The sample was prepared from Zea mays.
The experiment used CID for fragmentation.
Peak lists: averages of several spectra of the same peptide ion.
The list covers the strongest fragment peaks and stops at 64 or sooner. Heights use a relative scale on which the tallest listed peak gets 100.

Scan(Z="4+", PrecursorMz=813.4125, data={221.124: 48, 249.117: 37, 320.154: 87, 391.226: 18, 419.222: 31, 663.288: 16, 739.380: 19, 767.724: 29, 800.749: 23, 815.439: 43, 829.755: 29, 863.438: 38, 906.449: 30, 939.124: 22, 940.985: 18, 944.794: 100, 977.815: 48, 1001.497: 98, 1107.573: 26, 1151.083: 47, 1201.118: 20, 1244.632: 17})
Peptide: TFAVDETSVSGYIYHHLLGHEVEHQIIR, probability 0.90
Elemental formula: C147H220N40O44
Cleavages seen: 10 of 27
Fragment assignments: 940.985 -> y15²⁺, 1107.573 -> y18²⁺, 1151.083 -> y19²⁺, 767.724 -> y19³⁺, 800.749 -> y20³⁺, 829.755 -> y21³⁺, 863.438 -> y22³⁺, 906.449 -> y23³⁺, 944.794 -> y24³⁺, 977.815 -> y25³⁺, 1001.497 -> y26³⁺, 249.117 -> b2, 320.154 -> b3, 419.222 -> b4, 663.288 -> b6, 221.124 -> a2, 391.226 -> a4